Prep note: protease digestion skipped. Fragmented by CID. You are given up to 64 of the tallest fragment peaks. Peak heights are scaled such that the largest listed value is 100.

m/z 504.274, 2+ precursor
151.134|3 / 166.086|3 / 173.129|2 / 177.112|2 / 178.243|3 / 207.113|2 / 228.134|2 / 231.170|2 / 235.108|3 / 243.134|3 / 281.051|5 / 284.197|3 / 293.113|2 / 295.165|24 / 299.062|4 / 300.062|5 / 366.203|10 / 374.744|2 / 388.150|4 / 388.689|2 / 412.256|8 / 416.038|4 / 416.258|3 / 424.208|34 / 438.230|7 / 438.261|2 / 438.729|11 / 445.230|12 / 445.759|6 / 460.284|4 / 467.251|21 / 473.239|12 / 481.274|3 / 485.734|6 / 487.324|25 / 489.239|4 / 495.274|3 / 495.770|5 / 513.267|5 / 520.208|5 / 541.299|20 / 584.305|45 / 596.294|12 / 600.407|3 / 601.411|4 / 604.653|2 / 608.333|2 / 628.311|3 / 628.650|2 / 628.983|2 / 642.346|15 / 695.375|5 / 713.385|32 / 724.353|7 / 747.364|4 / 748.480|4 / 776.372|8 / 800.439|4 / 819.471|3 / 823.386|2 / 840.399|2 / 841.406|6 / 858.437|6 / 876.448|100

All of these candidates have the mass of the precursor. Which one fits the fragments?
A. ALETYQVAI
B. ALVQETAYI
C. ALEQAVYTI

The answer is B. b and y ion matches: 1 for A, 11 for B and 3 for C.

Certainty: 99%
Fragment ions: 207.113 = int AY-CO, 228.134 = int VQ, 235.108 = int AY, 284.197 = b3, 295.165 = y2, 366.203 = y3, 412.256 = b4, 467.251 = y4, 495.274 = prec-H2O++, 541.299 = b5, 596.294 = y5, 642.346 = b6, 695.375 = b7-H2O, 713.385 = b7, 724.353 = y6, 858.437 = b8-H2O, 876.448 = b8
Further peaks fit a co-eluting peptide: AEAQLAYEL (2+), giving 424.208 = y3, 513.267 = b5, 584.305 = b6, 608.333 = y5, 747.364 = b7